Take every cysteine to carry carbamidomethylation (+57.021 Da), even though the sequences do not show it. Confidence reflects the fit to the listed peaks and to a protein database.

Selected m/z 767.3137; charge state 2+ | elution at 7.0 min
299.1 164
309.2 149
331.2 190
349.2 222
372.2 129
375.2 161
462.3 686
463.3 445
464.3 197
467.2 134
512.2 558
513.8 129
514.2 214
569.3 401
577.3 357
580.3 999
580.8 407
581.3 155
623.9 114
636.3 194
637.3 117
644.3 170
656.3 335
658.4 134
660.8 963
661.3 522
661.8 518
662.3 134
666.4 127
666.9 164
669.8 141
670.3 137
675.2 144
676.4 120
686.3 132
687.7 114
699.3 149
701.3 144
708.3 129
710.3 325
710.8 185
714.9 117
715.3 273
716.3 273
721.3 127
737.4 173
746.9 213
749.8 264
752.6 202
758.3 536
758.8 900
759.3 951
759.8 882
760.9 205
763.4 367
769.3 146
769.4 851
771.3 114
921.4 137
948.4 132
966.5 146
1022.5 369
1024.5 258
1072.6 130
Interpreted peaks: 580.3: y_11²⁺ or b_11²⁺; 462.3: y_4; 512.2: b_4; 758.3: p-H2O²⁺; 569.3: b_5; 1022.5: y_10; 763.4: y_7; 577.3: y_5; 656.3: b_6; 375.2: y_3 or b_3; 658.4: y_6-H2O; 1072.6: b_10; 676.4: y_6; 771.3: b_7
Likeliest peptide: N[Deamidated]VCHGSDSVDSAER (doubtful)

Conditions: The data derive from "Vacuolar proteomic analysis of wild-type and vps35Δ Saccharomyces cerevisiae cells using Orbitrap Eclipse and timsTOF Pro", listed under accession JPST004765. The specimen is from Saccharomyces cerevisiae. Sample conditions: strain: BY4741; material: isolated vacuoles; genotype: vps35 deletion; time: stationary phase. Digestion protease: trypsin. Fragment masses are of low resolution, good to about 0.5 m/z.